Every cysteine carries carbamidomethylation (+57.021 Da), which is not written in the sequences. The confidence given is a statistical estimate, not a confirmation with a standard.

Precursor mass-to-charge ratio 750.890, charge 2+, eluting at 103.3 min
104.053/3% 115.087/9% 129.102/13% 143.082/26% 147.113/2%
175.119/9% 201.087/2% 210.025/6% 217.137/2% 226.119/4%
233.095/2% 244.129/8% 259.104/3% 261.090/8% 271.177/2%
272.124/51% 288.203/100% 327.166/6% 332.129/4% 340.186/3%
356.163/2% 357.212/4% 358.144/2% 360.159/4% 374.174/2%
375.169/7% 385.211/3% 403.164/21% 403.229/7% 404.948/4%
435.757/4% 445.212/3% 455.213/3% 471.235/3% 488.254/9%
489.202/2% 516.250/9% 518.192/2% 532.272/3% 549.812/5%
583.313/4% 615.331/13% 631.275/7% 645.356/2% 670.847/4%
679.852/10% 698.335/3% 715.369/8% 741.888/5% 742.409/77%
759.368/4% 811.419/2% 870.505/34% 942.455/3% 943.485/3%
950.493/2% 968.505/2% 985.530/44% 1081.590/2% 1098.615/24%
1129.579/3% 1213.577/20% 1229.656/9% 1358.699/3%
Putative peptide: AAEMLDKPIEDLR 99%
Modified residues: none
Elemental formula: C64H109N17O22S
Explained intensity: 89%
Backbone bonds with an ion: 12 of 12
Protein: Acetate kinase (ackA, Q931P6)
Position in protein: 190-202
Measured neutral mass: 1499.765 Da
Peak assignments:
175.119,y1+ +R
288.203,y2+ +L
403.229,y3+ +D
532.272,y4+ +E
645.356,y5+ +I
742.409,y6+ +P
870.505,y7+ +K
435.757,y7++
985.530,y8+ +D
1098.615,y9+ +L
549.812,y9++
1229.656,y10+ +M
615.331,y10++
1358.699,y11+ +E
679.852,y11++
715.369,y12++ +A
143.082,b2+ +AA
272.124,b3+ +E
403.164,b4+ +M
516.250,b5+ +L
631.275,b6+ +D
759.368,b7+ +K
1213.577,b11+
271.177,y2-NH3+
968.505,y8-NH3+
1081.590,y9-NH3+
670.847,y11-H2O++
115.087,a2+
244.129,a3+
375.169,a4+
488.254,a5+
741.888,p-H2O++
201.087,int. AE
233.095,int. EM-CO
261.090,int. EM
332.129,int. AEM
340.186,int. PIE
356.163,int. EML-H2O
357.212,int. LDK
360.159,int. MLD
374.174,int. EML
445.212,int. AEML
455.213,int. PIED
489.202,int. EMLD
104.053,imm. M

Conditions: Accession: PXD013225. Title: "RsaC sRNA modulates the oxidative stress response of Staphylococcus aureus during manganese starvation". The sample derives from Staphylococcus aureus. Cytoplasmic protein extracts from cells grown 6 h, trypsin digestion, label-free spectral count nanoLC-MS/MS (TripleTOF 5600 or Q Exactive), in triplicate. Enzyme: trypsin.